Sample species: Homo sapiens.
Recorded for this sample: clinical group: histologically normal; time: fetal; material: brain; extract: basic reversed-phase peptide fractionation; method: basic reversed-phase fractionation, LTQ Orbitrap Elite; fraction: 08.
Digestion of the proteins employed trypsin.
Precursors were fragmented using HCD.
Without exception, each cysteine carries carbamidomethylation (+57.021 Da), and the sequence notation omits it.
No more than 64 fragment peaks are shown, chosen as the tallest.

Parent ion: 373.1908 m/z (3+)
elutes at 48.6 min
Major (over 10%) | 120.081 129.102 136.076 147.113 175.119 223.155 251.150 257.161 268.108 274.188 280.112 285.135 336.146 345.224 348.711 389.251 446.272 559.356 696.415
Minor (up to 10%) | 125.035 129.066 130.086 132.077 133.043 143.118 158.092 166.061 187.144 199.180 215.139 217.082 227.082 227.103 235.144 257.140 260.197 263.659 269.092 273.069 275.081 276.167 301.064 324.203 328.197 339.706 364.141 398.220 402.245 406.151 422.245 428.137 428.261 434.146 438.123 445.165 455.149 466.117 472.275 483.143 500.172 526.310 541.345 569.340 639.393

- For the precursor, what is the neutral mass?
  Applying (m/z − 1.00728) × 3 yields 1116.551 Da.

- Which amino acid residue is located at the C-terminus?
  Arginine, written R.

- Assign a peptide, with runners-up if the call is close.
  NCFHITAVR
Conf.: very strong
Competing matches: none in contention

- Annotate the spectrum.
  120.08: immonium F | 133.04: immonium C(cam) | 158.09: y1-NH3 | 175.12: y1 | 187.14: IT-CO internal | 215.14: IT internal | 223.16: HI-CO internal | 251.15: HI internal | 257.14: FH-CO internal | 257.16: y2-NH3 | 274.19: y2 | 275.08: b2 | 285.14: FH internal | 328.20: y3-NH3 | 339.71: y6-H2O^2 | 345.22: y3 | 348.71: y6^2 | 398.22: FHI internal | 422.25: y7^2 | 428.26: y4-H2O | 445.17: CFH internal | 446.27: y4 | 541.35: y5-H2O | 559.36: y5 | 696.42: y6

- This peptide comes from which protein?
  N-terminal EF-hand calcium-binding protein 2 (NECAB2, Q7Z6G3), residues 318 to 326.